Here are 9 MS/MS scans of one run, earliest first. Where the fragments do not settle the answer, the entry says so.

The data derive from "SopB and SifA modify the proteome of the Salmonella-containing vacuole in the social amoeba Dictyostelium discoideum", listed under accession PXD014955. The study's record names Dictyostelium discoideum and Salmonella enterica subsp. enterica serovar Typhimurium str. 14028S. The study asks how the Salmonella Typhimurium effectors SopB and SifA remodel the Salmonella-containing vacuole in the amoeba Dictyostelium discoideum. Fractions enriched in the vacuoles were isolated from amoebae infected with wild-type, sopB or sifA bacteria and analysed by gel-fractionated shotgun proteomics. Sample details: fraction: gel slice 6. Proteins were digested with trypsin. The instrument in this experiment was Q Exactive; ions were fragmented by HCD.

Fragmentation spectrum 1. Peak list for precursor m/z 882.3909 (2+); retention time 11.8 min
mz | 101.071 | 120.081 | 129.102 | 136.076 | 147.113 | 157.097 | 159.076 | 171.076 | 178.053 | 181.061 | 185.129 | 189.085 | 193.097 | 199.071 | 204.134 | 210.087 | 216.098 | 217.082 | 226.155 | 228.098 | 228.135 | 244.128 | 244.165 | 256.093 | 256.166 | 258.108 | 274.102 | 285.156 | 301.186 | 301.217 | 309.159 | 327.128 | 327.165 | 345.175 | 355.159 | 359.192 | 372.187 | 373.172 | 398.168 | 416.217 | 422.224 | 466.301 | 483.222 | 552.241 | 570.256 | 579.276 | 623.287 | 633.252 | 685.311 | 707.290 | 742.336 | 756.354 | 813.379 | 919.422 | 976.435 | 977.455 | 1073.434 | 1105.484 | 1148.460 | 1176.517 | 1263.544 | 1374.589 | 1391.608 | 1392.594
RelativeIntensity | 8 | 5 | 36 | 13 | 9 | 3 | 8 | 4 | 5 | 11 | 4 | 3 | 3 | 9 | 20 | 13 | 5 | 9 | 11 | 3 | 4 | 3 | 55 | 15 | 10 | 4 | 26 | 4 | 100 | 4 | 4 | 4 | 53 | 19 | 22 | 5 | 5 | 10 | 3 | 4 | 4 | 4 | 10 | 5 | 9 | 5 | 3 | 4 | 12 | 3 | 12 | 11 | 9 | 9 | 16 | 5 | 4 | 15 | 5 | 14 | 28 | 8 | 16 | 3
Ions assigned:
| m/z | ion |
|---|---|
| 147.113 | y1 |
| 244.165 | y2 |
| 416.217 | y3 |
| 579.276 | y4 |
| 742.336 | y5 |
| 813.379 | y6 |
| 976.435 | y7 |
| 1105.484 | y8 |
| 1176.517 | y9 |
| 1263.544 | y10 |
| 1391.608 | y11 |
| 217.082 | b2 |
| 274.102 | b3 |
| 373.172 | b4 |
| 129.102 | y1-H2O |
| 226.155 | y2-H2O |
| 1374.589 | y11-NH3 |
| 199.071 | b2-H2O |
| 256.093 | b3-H2O |
| 355.159 | b4-H2O |
| 483.222 | b5-H2O |
| 570.256 | b6-H2O |
| 189.085 | a2 |
| 345.175 | a4 |
| 157.097 | int. GV |
| 159.076 | int. SA |
| 216.098 | int. QS |
| 228.135 | int. VQ |
| 244.128 | int. SGV |
| 285.156 | int. GVQ |
| 372.187 | int. SGVQ |
| 398.168 | int. YAY |
| 101.071 | imm Q |
| 136.076 | imm Y |
Peptide: ESGVQSAEYAYYD[+57.0215]PK
Probability correct: 65%

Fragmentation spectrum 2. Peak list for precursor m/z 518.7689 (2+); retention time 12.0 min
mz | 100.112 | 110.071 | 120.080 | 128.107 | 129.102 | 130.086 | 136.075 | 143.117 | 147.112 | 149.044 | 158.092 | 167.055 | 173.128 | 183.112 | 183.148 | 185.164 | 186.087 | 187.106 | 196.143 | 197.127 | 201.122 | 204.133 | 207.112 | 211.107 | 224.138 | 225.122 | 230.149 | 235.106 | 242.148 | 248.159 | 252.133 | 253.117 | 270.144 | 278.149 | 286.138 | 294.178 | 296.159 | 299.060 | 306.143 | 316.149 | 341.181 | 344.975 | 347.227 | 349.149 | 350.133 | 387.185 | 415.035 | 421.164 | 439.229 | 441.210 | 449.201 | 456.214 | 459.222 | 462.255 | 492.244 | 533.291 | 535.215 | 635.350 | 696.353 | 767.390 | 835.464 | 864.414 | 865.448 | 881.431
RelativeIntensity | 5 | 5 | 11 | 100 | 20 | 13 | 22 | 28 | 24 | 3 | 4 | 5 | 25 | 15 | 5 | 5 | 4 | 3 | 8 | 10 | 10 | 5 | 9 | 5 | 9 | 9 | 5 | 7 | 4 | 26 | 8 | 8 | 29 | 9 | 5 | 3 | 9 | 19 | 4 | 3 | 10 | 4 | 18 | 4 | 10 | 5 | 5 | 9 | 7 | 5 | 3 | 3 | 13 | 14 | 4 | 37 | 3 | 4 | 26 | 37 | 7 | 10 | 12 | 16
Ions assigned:
| m/z | ion |
|---|---|
| 147.112 | y1 |
| 248.159 | y2 |
| 347.227 | y3 |
| 462.255 | y4 |
| 533.291 | y5 |
| 696.353 | y6 |
| 767.390 | y7 |
| 881.431 | y8 |
| 270.144 | b2 |
| 341.181 | b3 |
| 129.102 | y1-H2O |
| 130.086 | y1-NH3 |
| 230.149 | y2-H2O |
| 252.133 | b2-H2O |
| 253.117 | b2-NH3 |
| 128.107 | a1 |
| 242.148 | a2 |
| 158.092 | int. NA-CO |
| 173.128 | int. VT-CO |
| 183.112 | int. VT-H2O |
| 186.087 | int. NA |
| 201.122 | int. VT |
| 207.112 | int. AY-CO |
| 235.106 | int. AY |
| 286.138 | int. ADV |
| 306.143 | int. AYA |
| 316.149 | int. DVT |
| 349.149 | int. NAY |
| 350.133 | int. YAD |
| 387.185 | int. ADVT |
| 449.201 | int. YADV |
| 136.075 | imm Y |
Peptide: [+42.0106]-INAYADVTK
Probability correct: 80%

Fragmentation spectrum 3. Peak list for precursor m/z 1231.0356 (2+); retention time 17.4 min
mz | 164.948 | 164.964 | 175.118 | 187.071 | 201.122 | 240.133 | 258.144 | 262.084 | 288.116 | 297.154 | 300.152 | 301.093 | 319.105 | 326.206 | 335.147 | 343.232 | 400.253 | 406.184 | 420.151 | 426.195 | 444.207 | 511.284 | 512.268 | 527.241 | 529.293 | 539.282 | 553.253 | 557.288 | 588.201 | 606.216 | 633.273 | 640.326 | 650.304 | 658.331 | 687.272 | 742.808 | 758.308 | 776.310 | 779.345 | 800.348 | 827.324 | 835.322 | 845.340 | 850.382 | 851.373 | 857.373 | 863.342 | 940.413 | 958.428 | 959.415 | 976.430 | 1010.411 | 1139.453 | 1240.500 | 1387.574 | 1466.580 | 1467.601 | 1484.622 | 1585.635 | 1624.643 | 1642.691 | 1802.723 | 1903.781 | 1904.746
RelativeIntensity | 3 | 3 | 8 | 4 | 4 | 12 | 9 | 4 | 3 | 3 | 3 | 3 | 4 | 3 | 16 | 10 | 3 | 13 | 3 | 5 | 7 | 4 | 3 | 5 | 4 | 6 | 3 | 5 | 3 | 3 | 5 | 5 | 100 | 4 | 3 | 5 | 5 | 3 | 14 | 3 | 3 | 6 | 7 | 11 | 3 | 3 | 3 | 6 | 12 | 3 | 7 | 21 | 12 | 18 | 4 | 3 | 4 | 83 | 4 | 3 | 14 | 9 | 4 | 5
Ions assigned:
| m/z | ion |
|---|---|
| 175.118 | y1 |
| 335.147 | y2 |
| 406.184 | y3 |
| 553.253 | y4 |
| 650.304 | y5 |
| 779.345 | y6 |
| 850.382 | y7 |
| 1010.411 | y8 |
| 1139.453 | y9 |
| 1240.500 | y10 |
| 1387.574 | y11 |
| 1484.622 | y12 |
| 742.808 | y12++ |
| 1642.691 | y14 |
| 1802.723 | y15 |
| 1903.781 | y16 |
| 201.122 | b2 |
| 258.144 | b3 |
| 557.288 | b6 |
| 658.331 | b7 |
| 976.430 | b10 |
| 633.273 | y5-NH3 |
| 1467.601 | y12-NH3 |
| 240.133 | b3-H2O |
| 539.282 | b6-H2O |
| 640.326 | b7-H2O |
| 800.348 | b8-H2O |
| 857.373 | b9-H2O |
| 958.428 | b10-H2O |
| 529.293 | a6 |
| 187.071 | int. GE |
| 262.084 | int. TC[+57.0215] |
| 288.116 | int. GET |
| 300.152 | int. LGE |
| 301.093 | int. TC[+57.0215]G-H2O |
| 319.105 | int. TC[+57.0215]G |
| 420.151 | int. TC[+57.0215]GT |
Peptide: LSGLGETC[+57.0215]GTPFTEC[+57.0215]AEPFAC[+57.0215]R picked at isotope +1
Probability correct: 99%

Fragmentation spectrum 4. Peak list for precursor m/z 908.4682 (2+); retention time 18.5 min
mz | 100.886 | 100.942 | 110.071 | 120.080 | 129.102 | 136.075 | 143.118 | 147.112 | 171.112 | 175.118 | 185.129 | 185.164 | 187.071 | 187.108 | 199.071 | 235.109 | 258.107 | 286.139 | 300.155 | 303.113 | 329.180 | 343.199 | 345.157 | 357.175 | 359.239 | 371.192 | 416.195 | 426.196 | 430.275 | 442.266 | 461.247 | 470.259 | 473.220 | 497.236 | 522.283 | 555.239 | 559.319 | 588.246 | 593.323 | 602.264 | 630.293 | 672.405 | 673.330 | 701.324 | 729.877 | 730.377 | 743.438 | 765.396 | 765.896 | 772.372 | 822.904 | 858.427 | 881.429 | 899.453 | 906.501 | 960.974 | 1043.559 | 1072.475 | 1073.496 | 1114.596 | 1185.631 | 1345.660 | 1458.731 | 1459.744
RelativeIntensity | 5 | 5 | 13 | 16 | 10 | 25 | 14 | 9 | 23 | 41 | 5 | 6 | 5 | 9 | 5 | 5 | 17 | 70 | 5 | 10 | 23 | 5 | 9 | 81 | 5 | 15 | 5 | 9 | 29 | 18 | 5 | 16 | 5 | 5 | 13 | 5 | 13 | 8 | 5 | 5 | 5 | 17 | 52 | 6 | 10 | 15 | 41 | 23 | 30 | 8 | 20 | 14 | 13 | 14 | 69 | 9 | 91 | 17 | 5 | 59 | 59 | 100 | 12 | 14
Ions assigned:
| m/z | ion |
|---|---|
| 175.118 | y1 |
| 359.239 | y3 |
| 430.275 | y4 |
| 559.319 | y5 |
| 672.405 | y6 |
| 743.438 | y7 |
| 906.501 | y8 |
| 1043.559 | y9 |
| 522.283 | y9++ |
| 1114.596 | y10 |
| 1185.631 | y11 |
| 593.323 | y11++ |
| 1345.660 | y12 |
| 673.330 | y12++ |
| 1458.731 | y13 |
| 729.877 | y13++ |
| 765.396 | y14++ |
| 822.904 | y15++ |
| 858.427 | y16++ |
| 171.112 | b2 |
| 286.139 | b3 |
| 357.175 | b4 |
| 470.259 | b5 |
| 630.293 | b6 |
| 701.324 | b7 |
| 1072.475 | b10 |
| 143.118 | a2 |
| 329.180 | a4 |
| 442.266 | a5 |
| 899.453 | p-NH3++ |
| 185.129 | int. AI |
| 187.071 | int. AD |
| 235.109 | int. YA |
| 258.107 | int. ADA |
| 300.155 | int. DAI |
| 303.113 | int. C[+57.0215]AA |
| 345.157 | int. AIC[+57.0215] |
| 371.192 | int. ADAI |
| 416.195 | int. AIC[+57.0215]A |
| 110.071 | imm H |
| 136.075 | imm Y |
| 730.377 | y13++ isotope |
| 765.896 | y14++ isotope |
| 1459.744 | y13 isotope |
Peptide: VADAIC[+57.0215]AAHYALEAALR picked at isotope +1
Probability correct: 99%

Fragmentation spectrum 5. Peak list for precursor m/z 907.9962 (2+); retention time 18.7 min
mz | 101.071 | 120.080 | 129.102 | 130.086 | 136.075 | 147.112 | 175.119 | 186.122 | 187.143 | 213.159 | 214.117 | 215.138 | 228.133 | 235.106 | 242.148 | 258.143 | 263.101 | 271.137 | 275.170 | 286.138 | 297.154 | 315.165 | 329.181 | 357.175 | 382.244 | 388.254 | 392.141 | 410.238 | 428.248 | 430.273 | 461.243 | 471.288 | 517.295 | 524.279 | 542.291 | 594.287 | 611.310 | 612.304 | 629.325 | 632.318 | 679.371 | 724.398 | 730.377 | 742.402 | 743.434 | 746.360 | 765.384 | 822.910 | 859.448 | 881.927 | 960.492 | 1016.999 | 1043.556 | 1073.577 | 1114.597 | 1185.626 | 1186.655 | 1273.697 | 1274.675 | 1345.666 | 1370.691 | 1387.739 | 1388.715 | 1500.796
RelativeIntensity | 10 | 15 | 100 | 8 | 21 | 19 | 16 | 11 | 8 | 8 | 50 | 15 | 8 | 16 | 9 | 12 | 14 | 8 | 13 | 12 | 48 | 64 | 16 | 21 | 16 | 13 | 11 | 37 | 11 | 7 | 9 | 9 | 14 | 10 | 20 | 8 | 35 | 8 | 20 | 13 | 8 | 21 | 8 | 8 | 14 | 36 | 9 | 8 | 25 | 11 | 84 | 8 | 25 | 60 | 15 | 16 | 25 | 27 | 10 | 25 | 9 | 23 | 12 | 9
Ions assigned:
| m/z | ion |
|---|---|
| 147.112 | y1 |
| 275.170 | y2 |
| 388.254 | y3 |
| 517.295 | y4 |
| 632.318 | y5 |
| 746.360 | y6 |
| 859.448 | y7 |
| 960.492 | y8 |
| 1073.577 | y9 |
| 1186.655 | y10 |
| 1273.697 | y11 |
| 1387.739 | y12 |
| 214.117 | b2 |
| 315.165 | b3 |
| 428.248 | b4 |
| 542.291 | b5 |
| 629.325 | b6 |
| 742.402 | b7 |
| 130.086 | y1-NH3 |
| 258.143 | y2-NH3 |
| 1370.691 | y12-NH3 |
| 297.154 | b3-H2O |
| 410.238 | b4-H2O |
| 524.279 | b5-H2O |
| 611.310 | b6-H2O |
| 724.398 | b7-H2O |
| 129.102 | a1 |
| 186.122 | a2 |
| 187.143 | int. TL-CO |
| 215.138 | int. TL |
| 228.133 | int. LN |
| 242.148 | int. LQ |
| 329.181 | int. TLN |
| 101.071 | imm Q |
Peptide: [+57.0215]-VGTLNSLITLNDELQK
Probability correct: 70%

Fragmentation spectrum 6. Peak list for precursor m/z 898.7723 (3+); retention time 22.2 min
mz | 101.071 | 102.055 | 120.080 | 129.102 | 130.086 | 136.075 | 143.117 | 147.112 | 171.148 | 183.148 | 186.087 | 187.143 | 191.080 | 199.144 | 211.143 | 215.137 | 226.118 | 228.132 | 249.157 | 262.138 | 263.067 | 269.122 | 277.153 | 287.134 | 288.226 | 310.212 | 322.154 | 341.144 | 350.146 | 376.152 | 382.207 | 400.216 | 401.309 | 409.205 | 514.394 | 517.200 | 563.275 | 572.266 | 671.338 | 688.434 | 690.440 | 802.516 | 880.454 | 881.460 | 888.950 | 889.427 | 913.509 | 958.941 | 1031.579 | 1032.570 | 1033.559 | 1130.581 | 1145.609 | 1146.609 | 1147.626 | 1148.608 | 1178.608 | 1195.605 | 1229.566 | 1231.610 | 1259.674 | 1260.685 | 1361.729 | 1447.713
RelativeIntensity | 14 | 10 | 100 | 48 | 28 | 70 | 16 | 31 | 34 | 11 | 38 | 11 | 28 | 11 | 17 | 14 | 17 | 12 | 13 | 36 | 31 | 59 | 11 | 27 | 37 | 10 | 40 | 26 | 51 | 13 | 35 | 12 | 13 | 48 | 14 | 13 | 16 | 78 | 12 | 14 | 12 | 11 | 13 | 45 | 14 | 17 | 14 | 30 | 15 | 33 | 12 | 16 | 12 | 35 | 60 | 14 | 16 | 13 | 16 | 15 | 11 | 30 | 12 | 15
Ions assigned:
| m/z | ion |
|---|---|
| 147.112 | y1 |
| 262.138 | y2 |
| 409.205 | y3 |
| 572.266 | y4 |
| 671.338 | y5 |
| 881.460 | y7 |
| 1229.566 | y10 |
| 186.087 | b2 |
| 287.134 | b3 |
| 400.216 | b4 |
| 563.275 | b5 |
| 129.102 | y1-H2O |
| 130.086 | y1-NH3 |
| 269.122 | b3-H2O |
| 382.207 | b4-H2O |
| 183.148 | int. PL-CO |
| 187.143 | int. TL-CO |
| 211.143 | int. PL |
| 215.137 | int. TL |
| 226.118 | int. PQ |
| 249.157 | int. LY-CO |
| 277.153 | int. LY |
| 310.212 | int. PLV |
| 341.144 | int. PQD |
| 101.071 | imm Q |
| 120.080 | imm F |
| 136.075 | imm Y |
Peptide: NATLYITPQDAGAFM[+15.9949]NSPLVYFDK picked at isotope +2
Probability correct: 98%

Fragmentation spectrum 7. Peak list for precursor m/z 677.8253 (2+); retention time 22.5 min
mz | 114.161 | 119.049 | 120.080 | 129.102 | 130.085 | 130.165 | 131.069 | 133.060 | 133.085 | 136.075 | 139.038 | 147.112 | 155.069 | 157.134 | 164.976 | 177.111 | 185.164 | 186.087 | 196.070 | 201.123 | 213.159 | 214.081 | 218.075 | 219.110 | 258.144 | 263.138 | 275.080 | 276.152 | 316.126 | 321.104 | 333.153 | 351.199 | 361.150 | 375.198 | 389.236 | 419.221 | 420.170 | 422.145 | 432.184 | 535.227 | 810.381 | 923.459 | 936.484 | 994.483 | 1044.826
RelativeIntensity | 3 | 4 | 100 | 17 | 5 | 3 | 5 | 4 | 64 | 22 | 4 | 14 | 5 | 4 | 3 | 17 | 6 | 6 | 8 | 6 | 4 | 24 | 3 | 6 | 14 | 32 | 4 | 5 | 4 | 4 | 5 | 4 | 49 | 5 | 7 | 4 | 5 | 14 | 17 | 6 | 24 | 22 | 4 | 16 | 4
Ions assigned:
| m/z | ion |
|---|---|
| 147.112 | y1 |
| 276.152 | y2 |
| 389.236 | y3 |
| 810.381 | y6 |
| 923.459 | y7 |
| 994.483 | y8 |
| 214.081 | b2 |
| 361.150 | b3 |
| 432.184 | b4 |
| 129.102 | y1-H2O |
| 130.085 | y1-NH3 |
| 258.144 | y2-H2O |
| 196.070 | b2-H2O |
| 186.087 | a2 |
| 333.153 | a3 |
| 219.110 | int. AF |
| 275.080 | int. C[+57.0215]N |
| 375.198 | int. NFL |
| 422.145 | int. C[+57.0215]NF |
| 535.227 | int. IC[+57.0215]NF |
| 120.080 | imm F |
Peptide: [+27.9949]-NAFAIC[+57.0215]NFLEK
Probability correct: 90%

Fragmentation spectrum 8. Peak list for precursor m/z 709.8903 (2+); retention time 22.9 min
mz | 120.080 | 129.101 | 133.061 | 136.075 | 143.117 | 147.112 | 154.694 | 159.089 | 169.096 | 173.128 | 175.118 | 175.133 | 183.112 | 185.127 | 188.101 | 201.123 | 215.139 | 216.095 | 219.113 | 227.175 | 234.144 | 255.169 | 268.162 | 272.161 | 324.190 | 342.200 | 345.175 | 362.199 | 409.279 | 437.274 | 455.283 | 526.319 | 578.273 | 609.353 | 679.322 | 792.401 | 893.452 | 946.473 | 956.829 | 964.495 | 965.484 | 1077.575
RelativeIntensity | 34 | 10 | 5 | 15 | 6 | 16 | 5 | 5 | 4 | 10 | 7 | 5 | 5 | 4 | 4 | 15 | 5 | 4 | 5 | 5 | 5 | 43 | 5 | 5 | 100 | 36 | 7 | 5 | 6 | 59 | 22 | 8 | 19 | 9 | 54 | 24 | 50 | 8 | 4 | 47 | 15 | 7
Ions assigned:
| m/z | ion |
|---|---|
| 147.112 | y1 |
| 234.144 | y2 |
| 362.199 | y3 |
| 578.273 | y5 |
| 679.322 | y6 |
| 792.401 | y7 |
| 893.452 | y8 |
| 964.495 | y9 |
| 1077.575 | y10 |
| 255.169 | b2 |
| 342.200 | b3 |
| 455.283 | b4 |
| 526.319 | b5 |
| 129.101 | y1-H2O |
| 345.175 | y3-NH3 |
| 946.473 | y9-H2O |
| 324.190 | b3-H2O |
| 437.274 | b4-H2O |
| 609.353 | b6-H2O |
| 227.175 | a2 |
| 173.128 | int. LS-CO |
| 183.112 | int. LS-H2O |
| 185.127 | int. LA |
| 188.101 | int. QS-CO |
| 201.123 | int. LS |
| 215.139 | int. TL |
| 216.095 | int. QS |
| 272.161 | int. SLA |
Peptide: [+27.9949]-LLSLATLTSEQSK
Probability correct: 90%

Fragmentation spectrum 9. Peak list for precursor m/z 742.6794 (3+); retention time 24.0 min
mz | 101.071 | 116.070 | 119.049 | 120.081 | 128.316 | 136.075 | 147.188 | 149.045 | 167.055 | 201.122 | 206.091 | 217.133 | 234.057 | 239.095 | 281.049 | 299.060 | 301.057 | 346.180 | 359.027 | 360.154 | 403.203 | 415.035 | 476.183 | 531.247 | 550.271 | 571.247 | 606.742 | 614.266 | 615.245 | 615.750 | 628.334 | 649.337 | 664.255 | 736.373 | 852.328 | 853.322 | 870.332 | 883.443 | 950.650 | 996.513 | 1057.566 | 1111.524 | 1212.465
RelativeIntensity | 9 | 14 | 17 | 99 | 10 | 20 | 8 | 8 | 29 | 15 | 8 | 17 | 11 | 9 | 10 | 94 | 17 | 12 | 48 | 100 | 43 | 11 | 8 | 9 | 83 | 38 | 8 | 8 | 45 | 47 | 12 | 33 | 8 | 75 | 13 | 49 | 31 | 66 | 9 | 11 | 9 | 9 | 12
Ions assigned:
| m/z | ion |
|---|---|
| 346.180 | y4 |
| 403.203 | y5 |
| 550.271 | y6 |
| 649.337 | y7 |
| 736.373 | y8 |
| 883.443 | y9 |
| 996.513 | y10 |
| 1111.524 | y11 |
| 870.332 | b9 |
| 615.245 | b12++ |
| 239.095 | b5-NH3++ |
| 852.328 | b9-H2O |
| 853.322 | b9-NH3 |
| 1212.465 | b12-NH3 |
| 606.742 | b12-NH3++ |
| 101.071 | a1 |
| 360.154 | int. FDP |
| 120.081 | imm F |
| 615.750 | b12++ isotope |
Peptide: QNHGGGGFDPFDIFSVFGGGGR picked at isotope +1
Probability correct: 90%